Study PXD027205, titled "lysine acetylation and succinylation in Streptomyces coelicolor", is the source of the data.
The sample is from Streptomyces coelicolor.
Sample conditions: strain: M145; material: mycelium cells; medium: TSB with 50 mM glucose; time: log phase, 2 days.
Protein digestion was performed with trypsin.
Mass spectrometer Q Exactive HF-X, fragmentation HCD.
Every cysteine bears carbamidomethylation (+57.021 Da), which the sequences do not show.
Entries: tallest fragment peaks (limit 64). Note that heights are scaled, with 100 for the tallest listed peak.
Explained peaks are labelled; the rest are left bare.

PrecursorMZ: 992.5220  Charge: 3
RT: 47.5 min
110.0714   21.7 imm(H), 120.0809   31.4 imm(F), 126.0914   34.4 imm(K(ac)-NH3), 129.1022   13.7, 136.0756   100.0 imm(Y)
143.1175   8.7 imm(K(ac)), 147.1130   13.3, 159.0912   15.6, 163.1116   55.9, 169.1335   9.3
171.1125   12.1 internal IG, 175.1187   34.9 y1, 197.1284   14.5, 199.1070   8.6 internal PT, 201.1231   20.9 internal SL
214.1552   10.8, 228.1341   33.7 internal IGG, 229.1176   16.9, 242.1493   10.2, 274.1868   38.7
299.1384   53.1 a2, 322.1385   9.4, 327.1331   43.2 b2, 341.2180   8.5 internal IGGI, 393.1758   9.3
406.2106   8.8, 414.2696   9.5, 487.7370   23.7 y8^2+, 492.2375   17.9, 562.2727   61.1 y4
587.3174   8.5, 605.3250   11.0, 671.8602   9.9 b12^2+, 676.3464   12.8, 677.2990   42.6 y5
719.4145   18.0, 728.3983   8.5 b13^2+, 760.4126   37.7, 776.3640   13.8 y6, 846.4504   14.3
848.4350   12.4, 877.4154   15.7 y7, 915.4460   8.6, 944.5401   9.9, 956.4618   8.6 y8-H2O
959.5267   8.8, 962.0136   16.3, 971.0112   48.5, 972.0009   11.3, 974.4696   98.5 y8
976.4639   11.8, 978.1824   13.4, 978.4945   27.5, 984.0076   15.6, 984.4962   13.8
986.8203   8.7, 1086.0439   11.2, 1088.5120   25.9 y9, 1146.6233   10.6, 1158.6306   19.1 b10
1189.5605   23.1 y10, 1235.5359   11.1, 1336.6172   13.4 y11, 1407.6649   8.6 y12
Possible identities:
  YYIGGILK[Acetyl]HAPSLLAFTNPTVN[Deamidated]SYHR, tentative
Observed mass: 2974.544 Da